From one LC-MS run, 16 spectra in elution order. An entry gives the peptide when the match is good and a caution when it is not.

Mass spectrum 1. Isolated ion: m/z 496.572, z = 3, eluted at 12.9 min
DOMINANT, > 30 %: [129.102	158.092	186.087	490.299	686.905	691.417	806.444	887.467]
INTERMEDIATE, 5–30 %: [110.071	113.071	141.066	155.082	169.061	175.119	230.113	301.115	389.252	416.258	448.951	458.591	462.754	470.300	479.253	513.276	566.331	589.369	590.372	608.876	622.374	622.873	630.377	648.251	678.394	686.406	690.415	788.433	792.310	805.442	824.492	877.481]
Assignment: KLEVPEGSCCSAHK (confidence 0.60)
Fragment assignments:
| m/z | ion |
|---|---|
| 129.102 | y1-H2O |
| 110.071 | imm(H) |
| 470.300 | b4 |
| 678.394 | b6-H2O |
| 792.310 | y8 |
| 648.251 | y6 |
Probable co-eluting peptide: NADTVTITR, charge 2, m/z 495.77; its peaks: y1 175.119, b2 186.087, b3 301.115, y3 389.252, y4 490.299, y5 589.369, y6 690.415, y7 805.442

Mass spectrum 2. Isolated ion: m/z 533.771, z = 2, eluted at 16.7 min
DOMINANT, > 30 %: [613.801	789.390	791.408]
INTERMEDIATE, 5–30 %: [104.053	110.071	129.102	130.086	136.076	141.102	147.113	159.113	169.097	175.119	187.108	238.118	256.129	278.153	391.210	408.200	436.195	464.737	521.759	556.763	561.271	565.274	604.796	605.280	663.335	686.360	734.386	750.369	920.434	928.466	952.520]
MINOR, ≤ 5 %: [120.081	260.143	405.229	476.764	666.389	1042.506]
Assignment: IDRAFADMK (confidence 0.90)
Modified residues: none | Residues whose order the peaks leave open: I1-D7
Fragment assignments:
| m/z | ion |
|---|---|
| 789.390 | b7 |
| 129.102 | y1-H2O |
| 278.153 | y2 |
| 147.113 | y1 |
| 104.053 | imm(M) |
| 130.086 | y1-NH3 |
| 920.434 | b8 |
| 120.081 | imm(F) |
| 260.143 | y2-H2O |
Probable co-eluting peptide: VSSVPSNHGESIVMR, charge 3, m/z 533.60; its peaks: y1 175.119, b2 187.108, y3 405.229, y6 734.386, y7 791.408, y8 928.466, y9 1042.506

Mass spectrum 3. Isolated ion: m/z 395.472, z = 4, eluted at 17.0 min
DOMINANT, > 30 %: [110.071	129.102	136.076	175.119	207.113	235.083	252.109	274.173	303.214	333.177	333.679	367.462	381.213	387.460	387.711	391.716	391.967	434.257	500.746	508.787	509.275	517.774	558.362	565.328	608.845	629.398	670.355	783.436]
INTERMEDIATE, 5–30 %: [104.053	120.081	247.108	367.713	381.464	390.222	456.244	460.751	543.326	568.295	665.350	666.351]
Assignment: TVKFDNVVEIMRK (confidence 0.90)
Modified residues: none | Residues whose order the peaks leave open: T1-E9, R12-K13
Fragment assignments:
| m/z | ion |
|---|---|
| 303.214 | y2 |
| 434.257 | y3 |
| 274.173 | y4(2+) |
| 129.102 | y1-H2O |
| 104.053 | imm(M) |
| 120.081 | imm(F) |

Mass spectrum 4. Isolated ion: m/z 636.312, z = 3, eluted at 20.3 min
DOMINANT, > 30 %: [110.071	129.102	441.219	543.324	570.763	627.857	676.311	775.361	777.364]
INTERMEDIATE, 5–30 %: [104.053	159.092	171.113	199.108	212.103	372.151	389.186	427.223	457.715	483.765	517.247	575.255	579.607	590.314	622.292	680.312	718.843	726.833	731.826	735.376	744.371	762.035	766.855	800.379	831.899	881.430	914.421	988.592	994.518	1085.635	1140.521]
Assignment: LGHYGNRGSLEDYVGNR (confidence 0.90)
Modified residues: none | Residues whose order the peaks leave open: L1-G2, G5-Y13, V14-R17
Fragment assignments:
| m/z | ion |
|---|---|
| 110.071 | imm(H) |
| 800.379 | y14(2+) |
| 579.607 | y15(3+) |
| 718.843 | y13(2+) |
| 731.826 | b13(2+) |
| 171.113 | b2 |
Probable co-eluting peptide: MKNQEIHLPTPNPEHPYGGGNGR, charge 4, m/z 636.56; its peaks: y6 517.247, y7 680.312, b6 744.371, y8 777.364, b7 881.430, y9 914.421, b8 994.518, y11 1140.521

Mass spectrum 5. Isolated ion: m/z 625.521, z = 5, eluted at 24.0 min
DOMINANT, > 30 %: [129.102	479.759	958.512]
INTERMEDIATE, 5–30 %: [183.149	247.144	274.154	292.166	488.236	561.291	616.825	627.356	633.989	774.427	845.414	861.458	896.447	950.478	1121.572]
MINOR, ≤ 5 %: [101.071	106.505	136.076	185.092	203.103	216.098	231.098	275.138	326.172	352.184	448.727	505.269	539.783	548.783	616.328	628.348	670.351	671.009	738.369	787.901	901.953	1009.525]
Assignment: TEVRPSPELSQPIDVEVEKTADSKPEDK (confidence 0.99)
Modified residues: none | Residues whose order the peaks leave open: T1-E2, V3-P5, P7-E8, E16-D22, P25-K28
Fragment assignments:
| m/z | ion |
|---|---|
| 129.102 | y1-H2O |
| 292.166 | b5(2+) |
| 633.989 | y17(3+) |
| 845.414 | y15(2+) |
| 896.447 | b8 |
| 950.478 | y17(2+) |
| 488.236 | y4 |
| 505.269 | b9(2+) |
| 448.727 | b8(2+) |
| 1009.525 | b9 |
| 670.351 | b6 |
| 352.184 | y6(2+) |
| 738.369 | y13(2+) |
| 231.098 | b2 |
| 901.953 | y16(2+) |
| 539.783 | b10-H2O(2+) |
| 203.103 | a2 |
| 548.783 | b10(2+) |
| 326.172 | internal PID |
| 616.328 | y5 |
| 101.071 | imm(Q) |
| 787.901 | y14(2+) |
Probable co-eluting peptide: KYPSFGNLAPR, charge 2, m/z 625.34; its peaks: y6 627.356, y7 774.427, y8 861.458, y9 958.512, y10 1121.572

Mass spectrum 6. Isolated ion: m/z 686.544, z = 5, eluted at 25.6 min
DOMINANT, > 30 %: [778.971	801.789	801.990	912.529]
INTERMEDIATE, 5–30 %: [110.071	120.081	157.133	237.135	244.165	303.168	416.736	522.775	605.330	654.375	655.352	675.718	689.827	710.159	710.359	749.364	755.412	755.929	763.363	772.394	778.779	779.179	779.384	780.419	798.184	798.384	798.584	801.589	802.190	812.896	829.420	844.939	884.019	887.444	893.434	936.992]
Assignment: ACILTGRHSHMNGFVFNGQRPLDGSQPTYPK (confidence 0.60)
Fragment assignments:
| m/z | ion |
|---|---|
| 605.330 | y5 |
| 120.081 | imm(F) |
| 763.363 | b14(2+) |
| 812.896 | b15(2+) |
| 110.071 | imm(H) |
| 244.165 | y2 |
| 689.827 | b13(2+) |
| 829.420 | y15(2+) |
| 303.168 | y5(2+) |
| 772.394 | y14(2+) |

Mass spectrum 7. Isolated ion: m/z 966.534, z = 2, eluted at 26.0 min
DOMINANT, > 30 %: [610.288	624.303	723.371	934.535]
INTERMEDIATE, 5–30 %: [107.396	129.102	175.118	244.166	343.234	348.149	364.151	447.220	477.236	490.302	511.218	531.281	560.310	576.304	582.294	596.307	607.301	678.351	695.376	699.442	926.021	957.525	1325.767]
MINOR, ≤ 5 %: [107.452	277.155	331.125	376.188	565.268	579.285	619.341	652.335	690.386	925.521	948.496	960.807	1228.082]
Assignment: LKTKLDVEGILDEM(ox)RR (confidence 0.90)
Modified residues: oxidation on M14 | Residues whose order the peaks leave open: L1-T3, K4-D6, V7-G9, I10-D12, E13-R15
Fragment assignments:
| m/z | ion |
|---|---|
| 934.535 | p-CH4SO(2+) |
| 957.525 | p-H2O(2+) |
| 343.234 | b3 |
| 607.301 | y4 |
| 1325.767 | b12 |
| 699.442 | b6 |
| 175.118 | y1 |
| 948.496 | y7 |

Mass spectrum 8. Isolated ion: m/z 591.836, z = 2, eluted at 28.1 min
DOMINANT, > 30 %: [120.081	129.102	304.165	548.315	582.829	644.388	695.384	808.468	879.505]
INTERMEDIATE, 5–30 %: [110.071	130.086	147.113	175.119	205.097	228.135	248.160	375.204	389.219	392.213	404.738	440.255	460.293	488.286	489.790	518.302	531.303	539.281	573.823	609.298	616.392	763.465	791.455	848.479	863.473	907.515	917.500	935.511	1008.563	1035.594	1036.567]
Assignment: unidentified

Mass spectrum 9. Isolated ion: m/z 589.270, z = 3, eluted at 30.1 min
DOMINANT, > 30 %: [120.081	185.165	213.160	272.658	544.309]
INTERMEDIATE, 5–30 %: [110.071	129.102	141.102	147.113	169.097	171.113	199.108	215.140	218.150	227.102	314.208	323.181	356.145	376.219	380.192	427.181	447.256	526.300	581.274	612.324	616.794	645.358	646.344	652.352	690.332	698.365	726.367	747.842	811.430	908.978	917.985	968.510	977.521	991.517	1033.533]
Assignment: GDVDFAYANDFGRYR (confidence 0.90)
Modified residues: none | Residues whose order the peaks leave open: G1-V3, Y7-D10, F11-R15
Fragment assignments:
| m/z | ion |
|---|---|
| 120.081 | imm(F) |
| 747.842 | y12(2+) |
| 690.332 | y11(2+) |
| 616.794 | y10(2+) |
| 581.274 | y9(2+) |
| 698.365 | y5 |
Probable co-eluting peptide: VLTPEEAASLIKHGHHIGLSGFTPAGTAK, charge 5, m/z 588.72; its peaks: y1 147.113, b2 213.160, y2 218.150, b3 314.208, y4 376.219, y5 447.256, y6 544.309, y7 645.358

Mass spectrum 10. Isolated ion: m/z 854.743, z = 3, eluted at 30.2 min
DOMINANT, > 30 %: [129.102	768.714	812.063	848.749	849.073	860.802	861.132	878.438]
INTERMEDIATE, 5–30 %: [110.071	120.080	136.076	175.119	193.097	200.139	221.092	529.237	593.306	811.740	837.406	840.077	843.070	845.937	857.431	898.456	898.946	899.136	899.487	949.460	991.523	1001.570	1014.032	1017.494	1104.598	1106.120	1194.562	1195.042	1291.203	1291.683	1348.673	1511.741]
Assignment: EEGGRHTPFFNNYRPQFYFR (confidence 0.60)
Fragment assignments:
| m/z | ion |
|---|---|
| 849.073 | p-NH3(3+) |
| 768.714 | y18(3+) |
| 175.119 | y1 |
| 857.431 | y6 |
| 1017.494 | y15(2+) |
| 136.076 | imm(Y) |
| 120.080 | imm(F) |
| 1194.562 | b19(2+) |
| 529.237 | b5 |
| 110.071 | imm(H) |

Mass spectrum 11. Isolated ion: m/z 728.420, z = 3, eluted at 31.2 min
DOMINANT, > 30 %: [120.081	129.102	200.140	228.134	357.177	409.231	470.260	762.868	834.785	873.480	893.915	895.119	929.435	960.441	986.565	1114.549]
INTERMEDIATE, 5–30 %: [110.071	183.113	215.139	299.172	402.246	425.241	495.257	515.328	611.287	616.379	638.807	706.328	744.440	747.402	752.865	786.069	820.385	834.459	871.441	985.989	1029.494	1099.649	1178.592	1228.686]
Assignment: TLLPRIPEATKGNAIIPHEL (confidence 0.60)
Fragment assignments:
| m/z | ion |
|---|---|
| 495.257 | y4 |
| 110.071 | imm(H) |
| 215.139 | b2 |

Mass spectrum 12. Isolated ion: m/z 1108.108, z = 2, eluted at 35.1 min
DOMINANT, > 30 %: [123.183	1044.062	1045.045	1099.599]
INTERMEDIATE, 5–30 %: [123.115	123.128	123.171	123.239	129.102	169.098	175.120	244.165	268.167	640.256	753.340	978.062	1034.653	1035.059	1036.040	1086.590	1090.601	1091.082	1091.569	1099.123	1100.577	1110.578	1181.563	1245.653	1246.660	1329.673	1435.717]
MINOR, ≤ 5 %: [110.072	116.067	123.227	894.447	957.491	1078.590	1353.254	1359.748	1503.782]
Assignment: MENQHLSLLDRVYTVLRK (confidence 0.90)
Modified residues: none | Residues whose order the peaks leave open: M1-E2, N3-H5, S7-D10, R11-R17
Fragment assignments:
| m/z | ion |
|---|---|
| 1099.599 | p-NH3(2+) |
| 1181.563 | b10 |
| 1034.653 | y8 |
| 1035.059 | b17(2+) |
| 129.102 | y1-H2O |
| 978.062 | y16(2+) |
| 753.340 | b6 |
| 640.256 | b5 |
| 110.072 | imm(H) |

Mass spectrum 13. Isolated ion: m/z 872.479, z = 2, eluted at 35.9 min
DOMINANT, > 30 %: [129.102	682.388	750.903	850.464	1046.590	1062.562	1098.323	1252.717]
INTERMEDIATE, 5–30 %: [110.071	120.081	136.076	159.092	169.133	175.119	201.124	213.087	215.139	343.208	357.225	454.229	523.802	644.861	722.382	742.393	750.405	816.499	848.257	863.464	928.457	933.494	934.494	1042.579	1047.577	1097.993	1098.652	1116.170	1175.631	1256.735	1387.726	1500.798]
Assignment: TVRPLDMDTVIASVAR (confidence 0.90)
Modified residues: none | Residues whose order the peaks leave open: T1-V2, P4-D6, M7-D8, T9-A15
Fragment assignments:
| m/z | ion |
|---|---|
| 1062.562 | y10 |
| 682.388 | b6 |
| 1387.726 | y13 |
| 863.464 | p-H2O(2+) |
| 357.225 | b3 |
| 816.499 | y8 |
| 928.457 | b8 |
| 175.119 | y1 |
| 201.124 | b2 |

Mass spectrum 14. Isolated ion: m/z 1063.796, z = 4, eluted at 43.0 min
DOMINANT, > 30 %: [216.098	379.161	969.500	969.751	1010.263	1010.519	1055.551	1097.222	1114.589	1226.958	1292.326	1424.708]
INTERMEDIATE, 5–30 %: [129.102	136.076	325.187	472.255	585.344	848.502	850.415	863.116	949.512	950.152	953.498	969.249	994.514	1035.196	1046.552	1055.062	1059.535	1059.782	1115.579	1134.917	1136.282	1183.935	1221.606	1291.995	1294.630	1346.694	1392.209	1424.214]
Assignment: TNYPVQFIWAGKPYPM(ox)DHGAIEIFNRLNDLTAKYPR (confidence 0.90)
Modified residues: oxidation on M16 | Residues whose order the peaks leave open: T1-N2, P4-Q6, I8-W9, A10-K12, P13-Y14, P15-D17, H18-N28, L30-R36
Fragment assignments:
| m/z | ion |
|---|---|
| 969.751 | y33(4+) iso2 |
| 216.098 | b2 |
| 1292.326 | y33(3+) iso1 |
| 969.500 | y33(4+) iso1 |
| 1424.708 | y24(2+) iso1 |
| 1097.222 | b28(3+) |
| 379.161 | b3 |
| 1114.589 | y19(2+) |
| 1291.995 | y33(3+) |
| 1424.214 | y24(2+) |
| 325.187 | internal PVQ |
| 969.249 | y33(4+) |
| 1134.917 | y29(3+) |
| 136.076 | imm(Y) |
| 848.502 | y7 |
| 863.116 | y22(3+) |
| 1183.935 | y30(3+) |
| 1059.782 | p-NH3(4+) iso1 |
| 1035.196 | y27(3+) |
| 472.255 | internal PVQF |
| 1392.209 | y24-CH4SO(2+) |
| 1059.535 | p-NH3(4+) |
| 850.415 | b7 |

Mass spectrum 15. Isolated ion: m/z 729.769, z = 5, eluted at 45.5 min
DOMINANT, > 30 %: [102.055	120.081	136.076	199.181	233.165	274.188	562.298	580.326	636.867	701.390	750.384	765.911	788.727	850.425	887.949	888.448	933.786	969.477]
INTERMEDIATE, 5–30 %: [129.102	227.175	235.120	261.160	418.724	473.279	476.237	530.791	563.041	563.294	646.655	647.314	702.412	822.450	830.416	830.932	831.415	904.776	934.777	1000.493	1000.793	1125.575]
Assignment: LITGVYAQSYGQDPLVEEVRKMTDDFAERTGR (confidence 0.90)
Modified residues: none | Residues whose order the peaks leave open: T3-Q8, P14-V16, E17-D24, F26-R32
Fragment assignments:
| m/z | ion |
|---|---|
| 750.384 | y19(3+) |
| 136.076 | imm(Y) |
| 850.425 | y22(3+) |
| 120.081 | imm(F) |
| 199.181 | a2 |
| 788.727 | y20(3+) |
| 933.786 | y24(3+) |
| 102.055 | imm(E) |
| 904.776 | y23(3+) |
| 831.415 | y21(3+) |
| 647.314 | y16(3+) |
| 227.175 | b2 |
| 418.724 | y7(2+) |
| 476.237 | y8(2+) |

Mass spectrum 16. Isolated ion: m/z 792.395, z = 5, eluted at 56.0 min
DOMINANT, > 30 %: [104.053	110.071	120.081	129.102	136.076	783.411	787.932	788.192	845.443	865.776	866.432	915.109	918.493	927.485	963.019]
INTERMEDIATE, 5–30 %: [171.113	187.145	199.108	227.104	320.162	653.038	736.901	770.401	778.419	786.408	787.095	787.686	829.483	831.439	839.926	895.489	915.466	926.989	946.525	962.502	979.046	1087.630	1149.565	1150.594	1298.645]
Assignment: GVYFLADTGVNPEPTVENMAYFAVETAKMARHMLGK (confidence 0.60)
Fragment assignments:
| m/z | ion |
|---|---|
| 129.102 | a2 |
| 136.076 | imm(Y) |
| 120.081 | imm(F) |
| 865.776 | y23(3+) |
| 927.485 | y16(2+) iso1 |
| 110.071 | imm(H) |
| 845.443 | y15(2+) |
| 104.053 | imm(M) |
| 962.502 | y17(2+) |
| 1149.565 | y20(2+) |
| 926.989 | y16(2+) |
| 320.162 | b3 |

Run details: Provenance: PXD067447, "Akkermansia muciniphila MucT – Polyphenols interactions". The sample is from Akkermansia muciniphila ATCC BAA-835. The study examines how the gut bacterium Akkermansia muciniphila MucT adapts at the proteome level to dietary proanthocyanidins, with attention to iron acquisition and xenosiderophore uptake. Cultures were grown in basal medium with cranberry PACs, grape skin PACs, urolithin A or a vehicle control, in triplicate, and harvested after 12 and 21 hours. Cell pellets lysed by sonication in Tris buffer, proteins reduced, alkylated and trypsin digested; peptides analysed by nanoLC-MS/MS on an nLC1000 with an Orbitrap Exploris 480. The protease used was trypsin. Precursors were fragmented using HCD; instrument: Orbitrap Exploris 480.